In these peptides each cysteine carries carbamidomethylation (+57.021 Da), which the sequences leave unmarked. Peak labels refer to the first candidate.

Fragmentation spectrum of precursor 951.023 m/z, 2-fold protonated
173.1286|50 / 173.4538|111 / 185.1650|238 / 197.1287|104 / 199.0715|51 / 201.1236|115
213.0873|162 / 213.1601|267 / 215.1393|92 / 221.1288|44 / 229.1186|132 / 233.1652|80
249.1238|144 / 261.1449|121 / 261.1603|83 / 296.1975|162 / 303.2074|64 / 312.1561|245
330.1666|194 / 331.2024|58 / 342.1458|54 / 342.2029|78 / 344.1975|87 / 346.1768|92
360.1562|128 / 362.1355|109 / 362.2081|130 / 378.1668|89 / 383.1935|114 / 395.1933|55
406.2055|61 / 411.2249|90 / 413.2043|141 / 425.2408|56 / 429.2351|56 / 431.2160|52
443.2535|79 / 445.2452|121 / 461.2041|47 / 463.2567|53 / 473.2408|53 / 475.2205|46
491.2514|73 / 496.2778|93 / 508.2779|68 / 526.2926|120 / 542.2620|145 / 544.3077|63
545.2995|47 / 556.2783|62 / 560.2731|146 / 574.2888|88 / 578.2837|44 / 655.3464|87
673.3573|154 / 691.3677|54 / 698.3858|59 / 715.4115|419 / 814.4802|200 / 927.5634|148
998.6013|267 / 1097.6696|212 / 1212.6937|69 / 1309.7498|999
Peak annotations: 406.2055 y4; 715.4115 y7 +PIV; 814.4802 y8 +V; 927.5634 y9 +I; 998.6013 y10 +A; 1097.6696 y11 +V; 1212.6937 y12 +D; 1309.7498 y13 +P; 213.1601 b2 +LV; 342.2029 b3 +E; 429.2351 b4 +S; 698.3858 y7-NH3; 411.2249 b4-H2O; 574.2888 b5-H2O; 185.1650 a2; 197.1287 int VP; 201.1236 int VE-CO; 213.0873 int PD; 229.1186 int VE; 312.1561 int PDV; 383.1935 int PDVA; 475.2205 int YPDV; 496.2778 int PDVAI
Call: LVESYPDVAIVPIVSSGR (99%)
PTMs: none
Chemical formula: C86H141N21O27
Calculated mass: 1900.0306 Da
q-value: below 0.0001
Species: Fusobacterium nucleatum
Neutral mass: 1900.031 Da

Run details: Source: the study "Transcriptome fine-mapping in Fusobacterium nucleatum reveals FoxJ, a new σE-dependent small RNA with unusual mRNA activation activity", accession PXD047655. This sample is of Fusobacterium nucleatum subsp. nucleatum ATCC 23726 origin. The sample: strain: ATCC 23726; material: cells; genome: NZ_CP028109.1. Proteins were cut into peptides with trypsin. Spectra from Orbitrap Fusion, fragmentation method HCD.